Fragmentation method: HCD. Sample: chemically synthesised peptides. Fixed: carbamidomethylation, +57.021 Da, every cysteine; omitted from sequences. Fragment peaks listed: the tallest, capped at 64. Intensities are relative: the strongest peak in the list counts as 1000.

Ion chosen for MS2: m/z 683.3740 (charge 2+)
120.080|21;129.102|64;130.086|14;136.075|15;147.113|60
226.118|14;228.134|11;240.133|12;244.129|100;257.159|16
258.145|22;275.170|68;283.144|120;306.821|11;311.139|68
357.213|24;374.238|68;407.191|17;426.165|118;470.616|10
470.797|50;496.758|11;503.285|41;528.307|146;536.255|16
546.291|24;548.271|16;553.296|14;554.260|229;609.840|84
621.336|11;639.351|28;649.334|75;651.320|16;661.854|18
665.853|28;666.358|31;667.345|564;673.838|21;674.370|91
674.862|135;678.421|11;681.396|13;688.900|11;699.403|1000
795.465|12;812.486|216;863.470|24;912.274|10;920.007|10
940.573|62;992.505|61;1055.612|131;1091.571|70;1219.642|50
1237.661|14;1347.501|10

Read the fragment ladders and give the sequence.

The neutral mass of the precursor (m/z 683.3740, 2+) is 1364.733 Da.

y-ion ladder, read starting at the C-terminus, from H2O plus a proton (19.018):
y1 147.113: +128.095 = K
y2 275.170: +128.057 = Q
y3 374.238: +99.068 = V
y4 503.285: +129.047 = E
y6 699.403: +196.118 = a gap that could be P + V
y7 812.486: +113.083 = L/I
y8 940.573: +128.087 = K
y9 1055.612: +115.039 = D
Beyond the last y ion, up to the whole peptide (MH+): 310.13 = a gap that could be F + Y

b ladder, read from the N-terminal end, beginning with a proton (1.007):
b2 311.139: +310.132 = a gap that could be F + Y
b3 426.165: +115.026 = D
b4 554.260: +128.095 = K
b5 667.345: +113.085 = L/I
b7 863.470: +196.125 = a gap that could be P + V
b8 992.505: +129.035 = E
b9 1091.571: +99.066 = V
b10 1219.642: +128.071 = Q
The gap from the last b ion to the whole peptide (MH+, less water) is 128.09, which corresponds to K

Result: [310.132]DKL[196.125]EVQK, incomplete where a mass is shown. Mass does not tell L from I, so L stands for either.

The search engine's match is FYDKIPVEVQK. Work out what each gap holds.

FY weighs 310.132, for the gap of 310.132.
PV weighs 196.121, for the gap of 196.125.
Calculated mass 1364.734 Da; observed 1364.733 Da.

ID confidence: almost certain
Matched peaks:
m/z 147.113: y1
m/z 275.170: y2
m/z 374.238: y3
m/z 503.285: y4
m/z 699.403: y6
m/z 812.486: y7
m/z 940.573: y8
m/z 470.797: y8^2+
m/z 1055.612: y9
m/z 528.307: y9^2+
m/z 609.840: y10^2+
m/z 311.139: b2
m/z 426.165: b3
m/z 554.260: b4
m/z 667.345: b5
m/z 863.470: b7
m/z 992.505: b8
m/z 496.758: b8^2+
m/z 1091.571: b9
m/z 546.291: b9^2+
m/z 1219.642: b10
m/z 129.102: y1-H2O
m/z 130.086: y1-NH3
m/z 257.159: y2-H2O
m/z 258.145: y2-NH3
m/z 357.213: y3-NH3
m/z 681.396: y6-H2O
m/z 795.465: y7-NH3
m/z 536.255: b4-H2O
m/z 649.334: b5-H2O
m/z 283.144: a2
m/z 639.351: a5
m/z 674.370: precursor-H2O^2+
m/z 674.862: precursor-NH3^2+
m/z 228.134: VQ internal
m/z 244.129: DK internal
m/z 407.191: YDK internal
m/z 553.296: PVEVQ internal
m/z 120.080: F immonium
m/z 136.075: Y immonium